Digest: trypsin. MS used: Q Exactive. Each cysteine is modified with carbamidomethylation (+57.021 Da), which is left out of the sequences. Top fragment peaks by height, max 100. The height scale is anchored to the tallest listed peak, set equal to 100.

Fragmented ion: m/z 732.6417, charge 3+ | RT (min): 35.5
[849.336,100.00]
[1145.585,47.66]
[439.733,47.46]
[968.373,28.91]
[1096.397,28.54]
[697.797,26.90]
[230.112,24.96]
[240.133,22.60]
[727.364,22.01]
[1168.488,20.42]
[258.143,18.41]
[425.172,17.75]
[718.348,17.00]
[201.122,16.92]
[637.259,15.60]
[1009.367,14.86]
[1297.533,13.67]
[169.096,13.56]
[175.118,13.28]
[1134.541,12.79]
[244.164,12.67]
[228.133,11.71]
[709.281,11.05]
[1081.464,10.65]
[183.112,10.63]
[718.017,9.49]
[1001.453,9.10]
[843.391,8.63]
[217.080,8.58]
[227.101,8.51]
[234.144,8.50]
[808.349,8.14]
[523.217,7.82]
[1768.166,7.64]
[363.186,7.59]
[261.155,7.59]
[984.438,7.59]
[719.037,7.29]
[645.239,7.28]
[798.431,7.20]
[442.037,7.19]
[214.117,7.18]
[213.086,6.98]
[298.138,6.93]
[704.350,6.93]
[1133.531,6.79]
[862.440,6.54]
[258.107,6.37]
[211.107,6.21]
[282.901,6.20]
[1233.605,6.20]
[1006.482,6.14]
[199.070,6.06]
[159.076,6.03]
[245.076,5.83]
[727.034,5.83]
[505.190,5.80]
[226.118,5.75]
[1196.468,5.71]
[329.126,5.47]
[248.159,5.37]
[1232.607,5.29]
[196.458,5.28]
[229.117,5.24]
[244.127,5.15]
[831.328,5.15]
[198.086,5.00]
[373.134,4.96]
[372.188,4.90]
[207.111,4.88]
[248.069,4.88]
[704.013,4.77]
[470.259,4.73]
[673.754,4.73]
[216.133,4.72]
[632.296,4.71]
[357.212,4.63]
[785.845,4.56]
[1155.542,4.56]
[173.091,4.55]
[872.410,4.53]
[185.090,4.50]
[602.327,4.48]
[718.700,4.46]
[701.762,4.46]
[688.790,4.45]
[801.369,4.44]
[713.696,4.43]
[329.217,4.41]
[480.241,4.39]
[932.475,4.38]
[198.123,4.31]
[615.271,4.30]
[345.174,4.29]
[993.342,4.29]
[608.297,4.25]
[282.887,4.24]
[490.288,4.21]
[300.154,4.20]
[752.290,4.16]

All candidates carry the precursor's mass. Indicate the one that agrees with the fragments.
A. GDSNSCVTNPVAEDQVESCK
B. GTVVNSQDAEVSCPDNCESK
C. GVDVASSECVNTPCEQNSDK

Answer: B

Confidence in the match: near certain, 99%
Assignments: 849.336 [y7+], 1096.397 [y9+], 240.133 [b3-H2O+], 258.143 [b3+], 425.172 [y7++], 637.259 [y5+], 1009.367 [y8+], 1001.453 [b10+], 234.144 [y2+], 523.217 [y4+], 363.186 [y3+], 159.076 [b2+], 505.190 [y8++], 831.328 [y7-H2O+], 216.133 [y2-H2O+], 357.212 [b4+], 173.091 [y3-H2O++], 872.410 [b9+], 801.369 [b8+], 329.217 [a4+], 345.174 [y3-H2O+], 300.154 [int. AEV], 752.290 [y6+]
Likely co-fragmented peptide: APESICVCGESEK, 2+, precursor 733.32. Ions: 169.096 [b2+], 298.138 [b3+], 709.281 [y6+], 808.349 [y7+], 968.373 [y8+], 1081.464 [y9+], 1168.488 [y10+], 1297.533 [y11+]